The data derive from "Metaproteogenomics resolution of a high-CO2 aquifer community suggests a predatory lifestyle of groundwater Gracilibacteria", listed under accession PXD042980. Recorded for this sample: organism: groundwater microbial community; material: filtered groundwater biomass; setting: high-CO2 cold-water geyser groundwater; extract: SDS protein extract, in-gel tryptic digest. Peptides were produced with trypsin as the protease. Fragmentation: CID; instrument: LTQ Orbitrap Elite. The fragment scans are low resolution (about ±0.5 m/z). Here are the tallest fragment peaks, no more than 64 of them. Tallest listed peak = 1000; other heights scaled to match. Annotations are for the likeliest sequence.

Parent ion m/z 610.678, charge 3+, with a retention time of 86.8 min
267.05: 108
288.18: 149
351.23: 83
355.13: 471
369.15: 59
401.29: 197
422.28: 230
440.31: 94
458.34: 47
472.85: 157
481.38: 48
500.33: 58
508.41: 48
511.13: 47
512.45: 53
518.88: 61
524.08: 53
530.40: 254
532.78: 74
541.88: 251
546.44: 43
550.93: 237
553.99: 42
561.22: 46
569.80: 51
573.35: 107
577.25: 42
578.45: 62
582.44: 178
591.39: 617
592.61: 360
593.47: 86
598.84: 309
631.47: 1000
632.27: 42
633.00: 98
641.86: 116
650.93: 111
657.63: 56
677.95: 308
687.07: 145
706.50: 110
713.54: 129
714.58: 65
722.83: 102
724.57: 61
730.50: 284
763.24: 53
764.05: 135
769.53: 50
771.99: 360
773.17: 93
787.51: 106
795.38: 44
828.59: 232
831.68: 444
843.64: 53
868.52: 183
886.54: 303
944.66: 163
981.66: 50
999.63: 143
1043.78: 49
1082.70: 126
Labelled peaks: {"y2": 288.18, "y3": 401.29, "b5-18": 440.31, "b5": 458.34, "y8^2+": 472.85, "b10^2+": 500.33, "y4-18": 512.45, "y4": 530.40, "b11-18^2+": 541.88, "b11^2+": 550.93, "b12-18^2+": 591.39, "y5": 631.47, "b13^2+": 650.93, "y12-18^2+": 677.95, "y12^2+": 687.07, "b14-18^2+": 706.50, "y6-17 or y13-18^2+": 713.54, "y13^2+": 722.83, "y6": 730.50, "b8-18": 769.53, "b15^2+": 771.99, "b8": 787.51, "b16^2+": 828.59, "y7": 831.68, "b9-18": 868.52, "b9": 886.54, "y8": 944.66, "b10-18": 981.66, "b10": 999.63, "y9": 1043.78}
Best hit: EGVTATDLVLTVTELLR
Estimated probability: 0.99
Modified residues: none | Chemical formula: C80H140N20O28 | Matched intensity: 64% | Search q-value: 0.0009